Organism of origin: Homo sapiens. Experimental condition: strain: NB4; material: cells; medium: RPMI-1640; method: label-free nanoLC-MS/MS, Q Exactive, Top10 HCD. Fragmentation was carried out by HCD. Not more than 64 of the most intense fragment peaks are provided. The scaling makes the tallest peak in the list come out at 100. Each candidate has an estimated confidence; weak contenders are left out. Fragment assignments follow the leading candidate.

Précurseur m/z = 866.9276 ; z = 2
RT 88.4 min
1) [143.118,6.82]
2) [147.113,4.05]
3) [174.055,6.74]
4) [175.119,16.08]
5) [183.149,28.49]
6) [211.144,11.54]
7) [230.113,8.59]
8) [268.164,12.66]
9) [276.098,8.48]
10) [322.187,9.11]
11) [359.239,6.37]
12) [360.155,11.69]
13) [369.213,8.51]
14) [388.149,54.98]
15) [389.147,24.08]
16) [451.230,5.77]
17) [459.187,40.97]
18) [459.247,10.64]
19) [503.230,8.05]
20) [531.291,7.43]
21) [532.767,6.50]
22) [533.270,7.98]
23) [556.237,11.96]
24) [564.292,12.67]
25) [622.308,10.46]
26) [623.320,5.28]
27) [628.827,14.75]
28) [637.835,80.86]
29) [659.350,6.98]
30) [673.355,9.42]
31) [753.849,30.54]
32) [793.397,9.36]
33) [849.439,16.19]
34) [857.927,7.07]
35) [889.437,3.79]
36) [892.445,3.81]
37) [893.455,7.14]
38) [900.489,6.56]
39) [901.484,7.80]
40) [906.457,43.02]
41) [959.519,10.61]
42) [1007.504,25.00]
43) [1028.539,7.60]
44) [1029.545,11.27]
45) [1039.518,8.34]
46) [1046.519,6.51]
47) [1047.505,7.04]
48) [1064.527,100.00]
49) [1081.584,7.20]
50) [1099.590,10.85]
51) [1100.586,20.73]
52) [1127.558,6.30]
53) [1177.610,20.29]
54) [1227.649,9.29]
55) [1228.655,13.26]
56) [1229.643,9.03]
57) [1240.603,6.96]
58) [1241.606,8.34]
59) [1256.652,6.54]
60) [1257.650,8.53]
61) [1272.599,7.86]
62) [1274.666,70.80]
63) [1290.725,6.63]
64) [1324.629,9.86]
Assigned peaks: 175.119 (y1 +R); 322.187 (y2 +F); 459.247 (y3 +H); 622.308 (y4 +Y); 849.439 (y7 +GGL); 906.457 (y8 +G); 1007.504 (y9 +T); 1064.527 (y10 +G); 532.767 (y10^2); 1177.610 (y11 +L); 1274.666 (y12 +P); 637.835 (y12^2); 673.355 (y13^2 +A); 388.149 (b3 +(-17.03)-QEF); 459.187 (b4 +A); 556.237 (b5 +P); 889.437 (y8-NH3); 1046.519 (y10-H2O); 1047.505 (y10-NH3); 1256.652 (y12-H2O); 628.827 (y12-H2O^2); 360.155 (a3); 857.927 (precursor-H2O^2); 183.149 (internal PL-CO); 211.144 (internal PL); 268.164 (internal PLG); 369.213 (internal PLGT); 533.270 (y10^2 13C); 1257.650 (y12-H2O 13C)
Match: (-17.03)-QEFAPLGTGGGLYHFR
Reliability: very strong, 99%
Chemical formula: C81H113N21O22
Precursor error: +2.2 ppm
Share of listed intensity explained: 67%
Cleavages seen: 11 of 15
Order not shown by the fragments: Q1-F3, G10-L12